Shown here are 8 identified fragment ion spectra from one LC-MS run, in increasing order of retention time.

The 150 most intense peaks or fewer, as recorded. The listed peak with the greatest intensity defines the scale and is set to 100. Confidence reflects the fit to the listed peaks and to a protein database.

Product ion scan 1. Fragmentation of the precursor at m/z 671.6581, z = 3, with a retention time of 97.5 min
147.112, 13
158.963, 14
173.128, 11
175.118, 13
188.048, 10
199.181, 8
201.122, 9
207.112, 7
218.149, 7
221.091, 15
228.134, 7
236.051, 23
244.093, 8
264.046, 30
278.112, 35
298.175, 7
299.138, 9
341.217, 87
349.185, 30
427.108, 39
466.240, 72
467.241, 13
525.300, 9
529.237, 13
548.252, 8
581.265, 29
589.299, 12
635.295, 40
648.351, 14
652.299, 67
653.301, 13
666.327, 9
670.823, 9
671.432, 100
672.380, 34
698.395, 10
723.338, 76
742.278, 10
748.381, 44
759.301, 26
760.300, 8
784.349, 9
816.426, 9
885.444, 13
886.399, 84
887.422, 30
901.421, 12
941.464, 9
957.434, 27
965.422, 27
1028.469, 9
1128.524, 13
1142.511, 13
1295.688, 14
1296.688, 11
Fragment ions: 147.112 (y1 +K), 218.149 (y2 +A), 635.295 (y7), 748.381 (y8 +L), 885.444 (y9 +H), 1295.688 (y13), 648.351 (y13++), 264.046 (b2 +NC[Methylthio]), 427.108 (b3 +Y), 1128.524 (b9), 201.122 (y2-NH3), 236.051 (a2), 244.093 (int(GEG)), 298.175 (int(PSI)), 1296.688 (y13 M+1)
Best hit: NC[Methylthio]YYKPSILHLSGEGSAK
Estimated probability: 0.90

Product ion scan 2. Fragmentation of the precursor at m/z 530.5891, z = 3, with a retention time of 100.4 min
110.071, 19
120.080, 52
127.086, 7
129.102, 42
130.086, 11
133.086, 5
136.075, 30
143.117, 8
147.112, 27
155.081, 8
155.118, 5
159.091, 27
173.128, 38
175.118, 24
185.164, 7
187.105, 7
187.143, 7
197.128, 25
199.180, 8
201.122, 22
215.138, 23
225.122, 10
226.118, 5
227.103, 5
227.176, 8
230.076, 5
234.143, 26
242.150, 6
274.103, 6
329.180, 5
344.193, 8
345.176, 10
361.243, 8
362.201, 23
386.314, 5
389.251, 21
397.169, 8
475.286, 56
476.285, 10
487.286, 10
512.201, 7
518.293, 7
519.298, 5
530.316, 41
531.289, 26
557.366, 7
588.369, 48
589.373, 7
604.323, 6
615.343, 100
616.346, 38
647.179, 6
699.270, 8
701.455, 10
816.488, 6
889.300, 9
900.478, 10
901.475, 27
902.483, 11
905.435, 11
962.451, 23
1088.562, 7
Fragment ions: 147.112 (y1 +K), 234.143 (y2 +S), 362.201 (y3 +Q), 475.286 (y4 +I), 588.369 (y5 +L), 701.455 (y6 +L), 816.488 (y7 +D), 889.300 (b8), 129.102 (y1-H2O), 130.086 (y1-NH3), 344.193 (y3-H2O), 345.176 (y3-NH3), 225.122 (b2-H2O), 397.169 (b4-H2O), 512.201 (b5-H2O), 215.138 (a2), 329.180 (int(IQS)), 476.285 (y4 M+1), 589.373 (y5 M+1)
Best hit: ELGDDDEDLLIQSK
Estimated probability: 0.99

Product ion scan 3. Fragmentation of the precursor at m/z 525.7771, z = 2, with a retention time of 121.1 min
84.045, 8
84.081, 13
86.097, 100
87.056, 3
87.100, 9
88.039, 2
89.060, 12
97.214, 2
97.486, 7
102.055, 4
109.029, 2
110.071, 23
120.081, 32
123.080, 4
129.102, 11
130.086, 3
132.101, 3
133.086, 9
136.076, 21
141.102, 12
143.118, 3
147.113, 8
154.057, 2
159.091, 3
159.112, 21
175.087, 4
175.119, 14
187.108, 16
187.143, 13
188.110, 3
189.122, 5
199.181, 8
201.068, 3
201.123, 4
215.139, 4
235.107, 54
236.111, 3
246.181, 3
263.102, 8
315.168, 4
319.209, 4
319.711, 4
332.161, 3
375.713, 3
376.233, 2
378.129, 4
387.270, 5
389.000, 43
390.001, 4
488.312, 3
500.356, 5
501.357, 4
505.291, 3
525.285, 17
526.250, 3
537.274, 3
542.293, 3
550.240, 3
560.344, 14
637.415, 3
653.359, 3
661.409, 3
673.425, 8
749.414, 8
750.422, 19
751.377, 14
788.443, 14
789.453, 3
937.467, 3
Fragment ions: 147.113 (y1 +K), 246.181 (y2 +V), 560.344 (y5 +SNI), 673.425 (y6 +I), 788.443 (y7 +D), 263.102 (b2 +DF), 378.129 (b3 +D), 129.102 (y1-H2O), 130.086 (y1-NH3), 88.039 (a1), 235.107 (a2), 315.168 (int(ISN)), 84.081 (K-NH3 immonium), 86.097 (L/I immonium), 87.056 (N immonium), 120.081 (F immonium), 87.100 (L/I immonium M+1), 236.111 (a2 M+1), 789.453 (y7 M+1)
Best hit: DFDISNIVK
Estimated probability: 0.99

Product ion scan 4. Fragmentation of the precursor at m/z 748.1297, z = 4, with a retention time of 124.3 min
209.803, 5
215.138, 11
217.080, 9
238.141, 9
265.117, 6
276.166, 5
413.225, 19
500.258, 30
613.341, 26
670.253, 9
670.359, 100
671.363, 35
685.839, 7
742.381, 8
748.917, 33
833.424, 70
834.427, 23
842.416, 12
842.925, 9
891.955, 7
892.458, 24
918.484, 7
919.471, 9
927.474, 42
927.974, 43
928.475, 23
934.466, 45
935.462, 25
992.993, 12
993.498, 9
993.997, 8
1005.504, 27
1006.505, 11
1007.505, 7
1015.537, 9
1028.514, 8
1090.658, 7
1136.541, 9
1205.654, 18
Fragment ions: 276.166 (y2 +TR), 413.225 (y3 +H), 500.258 (y4 +S), 613.341 (y5 +L), 670.359 (y6 +G), 833.424 (y7 +Y), 934.466 (y8 +T), 1005.504 (y9 +A), 1136.541 (y10 +M), 685.839 (b12++), 742.381 (b13++ +L), 842.416 (b15++ +AE), 891.955 (b16++ +V), 927.474 (b17++ +A), 992.993 (b18++ +M), 1028.514 (b19++ +A), 217.080 (int(ES)), 265.117 (int(TY)), 671.363 (y6 M+1), 834.427 (y7 M+1), 842.925 (b15++ M+1), 927.974 (b17++ M+1), 928.475 (b17++ M+2), 935.462 (y8 M+1), 993.498 (b18++ M+1), 993.997 (b18++ M+2), 1006.505 (y9 M+1), 1007.505 (y9 M+2)
Best hit: IKGVDRESYANHLAEVAMATYGLSHTR
Estimated probability: 0.95

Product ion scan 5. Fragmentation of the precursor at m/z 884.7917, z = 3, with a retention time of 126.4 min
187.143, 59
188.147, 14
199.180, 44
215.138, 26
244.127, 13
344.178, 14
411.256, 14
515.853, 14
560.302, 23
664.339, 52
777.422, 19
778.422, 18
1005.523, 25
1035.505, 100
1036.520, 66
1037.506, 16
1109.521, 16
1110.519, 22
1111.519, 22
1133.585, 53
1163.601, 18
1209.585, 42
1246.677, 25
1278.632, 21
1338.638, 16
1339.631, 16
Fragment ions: 1035.505 (y9), 1163.601 (y10 +K), 1278.632 (y11 +D), 664.339 (b6), 777.422 (b7 +I), 1005.523 (b9 +ID), 1133.585 (b10 +Q), 1246.677 (b11 +L), 199.180 (a2), 187.143 (int(TL-CO)), 215.138 (int(TL)), 244.127 (int(DK)), 188.147 (int(TL-CO) M+1), 778.422 (b7 M+1)
Best hit: ILDAHNIIDQLQDKPENYGNTLK
Estimated probability: 0.90

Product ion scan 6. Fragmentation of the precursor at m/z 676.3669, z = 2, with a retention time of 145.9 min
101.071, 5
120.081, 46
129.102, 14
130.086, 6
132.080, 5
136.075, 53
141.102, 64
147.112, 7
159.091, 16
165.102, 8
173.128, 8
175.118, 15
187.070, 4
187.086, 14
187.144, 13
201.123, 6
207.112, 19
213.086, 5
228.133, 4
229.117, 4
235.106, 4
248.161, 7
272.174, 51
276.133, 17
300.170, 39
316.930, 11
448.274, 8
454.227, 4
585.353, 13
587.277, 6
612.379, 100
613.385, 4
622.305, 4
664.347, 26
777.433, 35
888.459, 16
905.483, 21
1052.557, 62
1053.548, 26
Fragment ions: 147.112 (y1 +K), 248.161 (y2 +T), 448.274 (y4 +SL), 664.347 (y6 +SE), 777.433 (y7 +L), 905.483 (y8 +Q), 1052.557 (y9 +F), 300.170 (b2 +LW), 129.102 (y1-H2O), 130.086 (y1-NH3), 888.459 (y8-NH3), 272.174 (a2), 173.128 (int(LS-CO)), 201.123 (int(LS)), 276.133 (int(FQ)), 101.071 (Q immonium), 120.081 (F immonium), 159.091 (W immonium)
Best hit: LWFQLSESLTK
Estimated probability: 0.99

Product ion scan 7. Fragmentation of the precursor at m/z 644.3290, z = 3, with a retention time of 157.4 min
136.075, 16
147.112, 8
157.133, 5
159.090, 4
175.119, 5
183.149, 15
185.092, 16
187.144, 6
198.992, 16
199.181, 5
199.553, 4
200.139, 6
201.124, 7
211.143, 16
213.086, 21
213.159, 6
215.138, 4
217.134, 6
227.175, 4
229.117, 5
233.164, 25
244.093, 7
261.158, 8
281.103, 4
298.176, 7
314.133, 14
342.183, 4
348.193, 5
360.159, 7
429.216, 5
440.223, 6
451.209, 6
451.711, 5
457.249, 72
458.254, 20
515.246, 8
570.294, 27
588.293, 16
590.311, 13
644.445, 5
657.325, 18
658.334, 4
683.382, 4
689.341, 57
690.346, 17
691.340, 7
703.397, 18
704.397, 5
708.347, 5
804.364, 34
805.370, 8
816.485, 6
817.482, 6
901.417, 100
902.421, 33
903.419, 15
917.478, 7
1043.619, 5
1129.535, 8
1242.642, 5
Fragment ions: 175.119 (y1 +R), 457.249 (y4 +PNA), 588.293 (y5 +M), 689.341 (y6 +T), 804.364 (y7 +D), 901.417 (y8 +P), 451.209 (y8++), 1129.535 (y10 +DI), 261.158 (b2 +FI), 348.193 (b3 +S), 917.478 (b8), 1242.642 (b11 +IPD), 440.223 (y4-NH3), 233.164 (a2), 183.149 (int(PI-CO)), 185.092 (int(SP)), 201.124 (int(IS)), 211.143 (int(PI)), 213.086 (int(PD)), 229.117 (int(LD)), 298.176 (int(ISP)), 314.133 (int(PDT)), 342.183 (int(PIM)), 360.159 (int(MLD)), 429.216 (int(SPIM)), 570.294 (int(PIMLD)), 683.382 (int(PIMLDI)), 451.711 (y8++ M+1), 458.254 (y4 M+1), 690.346 (y6 M+1), 805.370 (y7 M+1), 902.421 (y8 M+1), 903.419 (y8 M+2)
Best hit: FISPIMLDIPDTMPNAR
Estimated probability: 0.99
Likely co-fragmented peptide: KDAAEPFKIGDENINLLINELSK/4 at m/z 643.60, with 147.112 (y1), 515.246 (b5), 590.311 (y5), 703.397 (y6), 816.485 (y7)

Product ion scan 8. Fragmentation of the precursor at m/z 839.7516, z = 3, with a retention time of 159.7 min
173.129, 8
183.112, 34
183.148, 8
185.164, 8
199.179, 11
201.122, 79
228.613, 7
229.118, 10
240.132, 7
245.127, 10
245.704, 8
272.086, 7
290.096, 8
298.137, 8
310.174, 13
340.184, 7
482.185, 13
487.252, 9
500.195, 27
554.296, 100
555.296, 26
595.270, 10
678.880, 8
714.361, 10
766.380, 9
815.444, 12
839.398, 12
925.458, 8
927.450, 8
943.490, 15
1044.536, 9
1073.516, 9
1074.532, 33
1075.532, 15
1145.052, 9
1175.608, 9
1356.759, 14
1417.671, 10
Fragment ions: 310.174 (y2 +YK), 554.296 (y4 +PF), 943.490 (y7 +EFL), 1074.532 (y8 +M), 1417.671 (y11 +EDV), 229.118 (b2 +EV), 298.137 (b3-H2O), 500.195 (b5-H2O), 201.122 (a2), 245.127 (int(PF)), 272.086 (int(SDS-H2O)), 290.096 (int(SDS)), 487.252 (int(EFLP)), 555.296 (y4 M+1), 1075.532 (y8 M+1)
Best hit: EVSDSIVIEKEDVMEFLPFYK
Estimated probability: 0.90

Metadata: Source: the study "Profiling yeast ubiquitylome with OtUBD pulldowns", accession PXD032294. In terms of species, the sample is from Saccharomyces cerevisiae. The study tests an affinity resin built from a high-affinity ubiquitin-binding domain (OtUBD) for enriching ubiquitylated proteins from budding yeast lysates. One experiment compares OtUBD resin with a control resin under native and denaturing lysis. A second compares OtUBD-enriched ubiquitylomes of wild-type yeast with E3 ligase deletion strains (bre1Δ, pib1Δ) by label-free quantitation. The sample: material: whole cell lysate, affinity pulldown eluate; medium: YPD; time: mid-exponential phase. Enzymatic digestion was performed using trypsin. The measurements were made on Q Exactive.